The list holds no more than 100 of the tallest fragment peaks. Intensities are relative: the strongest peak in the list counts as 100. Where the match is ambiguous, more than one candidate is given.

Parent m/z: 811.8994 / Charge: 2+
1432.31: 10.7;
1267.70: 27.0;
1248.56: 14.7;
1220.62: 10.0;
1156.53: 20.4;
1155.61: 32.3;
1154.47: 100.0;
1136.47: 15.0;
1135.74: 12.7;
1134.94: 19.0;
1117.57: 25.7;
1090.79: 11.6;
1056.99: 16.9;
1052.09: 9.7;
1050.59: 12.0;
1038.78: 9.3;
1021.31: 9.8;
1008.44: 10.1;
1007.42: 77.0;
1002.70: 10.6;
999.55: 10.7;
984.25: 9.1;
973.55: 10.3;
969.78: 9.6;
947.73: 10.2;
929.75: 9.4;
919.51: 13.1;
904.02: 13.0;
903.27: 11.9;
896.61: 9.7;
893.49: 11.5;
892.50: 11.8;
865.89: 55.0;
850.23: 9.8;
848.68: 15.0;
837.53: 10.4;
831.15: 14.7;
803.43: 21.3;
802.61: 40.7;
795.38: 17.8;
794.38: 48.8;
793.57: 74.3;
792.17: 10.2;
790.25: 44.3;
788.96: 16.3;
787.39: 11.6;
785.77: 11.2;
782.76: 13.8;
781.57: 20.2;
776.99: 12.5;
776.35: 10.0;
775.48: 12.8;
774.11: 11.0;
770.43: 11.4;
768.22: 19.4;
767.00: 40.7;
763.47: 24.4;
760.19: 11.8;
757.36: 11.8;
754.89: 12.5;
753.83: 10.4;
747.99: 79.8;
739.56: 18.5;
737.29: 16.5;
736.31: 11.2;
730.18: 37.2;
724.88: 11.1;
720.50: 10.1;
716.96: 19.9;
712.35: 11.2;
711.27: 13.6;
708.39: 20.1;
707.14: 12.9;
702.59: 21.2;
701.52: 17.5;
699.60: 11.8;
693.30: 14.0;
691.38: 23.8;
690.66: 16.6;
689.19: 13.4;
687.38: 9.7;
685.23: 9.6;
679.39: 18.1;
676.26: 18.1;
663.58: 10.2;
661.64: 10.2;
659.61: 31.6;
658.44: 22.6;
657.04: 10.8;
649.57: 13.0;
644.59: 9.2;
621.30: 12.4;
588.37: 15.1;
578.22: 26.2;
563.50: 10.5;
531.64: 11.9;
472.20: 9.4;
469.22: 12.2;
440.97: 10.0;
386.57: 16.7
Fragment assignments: 676.26 y6, 763.47 y7, 892.50 y8, 1007.42 y9, 1154.47 y10, 1267.70 y11, 469.22 b4, 588.37 a5, 802.61 precursor-H2O²⁺, 1008.44 y9+i, 1155.61 y10+i
Best match: ELLLFDESNSAQEK
Confidence in the match: 99%
Other candidates: none in contention
Modifications: none
Formula: C70H111N17O27
Monoisotopic mass: 1621.7835 Da
Share of listed intensity explained: 20%
Bond coverage: 6 of 13
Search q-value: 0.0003
Species: Ceratopteris richardii
Neutral mass: 1621.784 Da
Stretches of unproven order: E1-L3, N9-K14

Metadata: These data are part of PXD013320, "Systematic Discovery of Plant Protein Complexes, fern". Derived from Ceratopteris richardii. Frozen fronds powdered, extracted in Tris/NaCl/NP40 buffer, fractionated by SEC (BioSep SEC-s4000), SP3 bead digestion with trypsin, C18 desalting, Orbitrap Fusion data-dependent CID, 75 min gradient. Sample conditions: run type: fraction series; material: frond extract; extract: native extract, size exclusion chromatography. Proteolytic enzyme: trypsin. The instrument used was Orbitrap Fusion. Fragment tolerance: 0.5 m/z.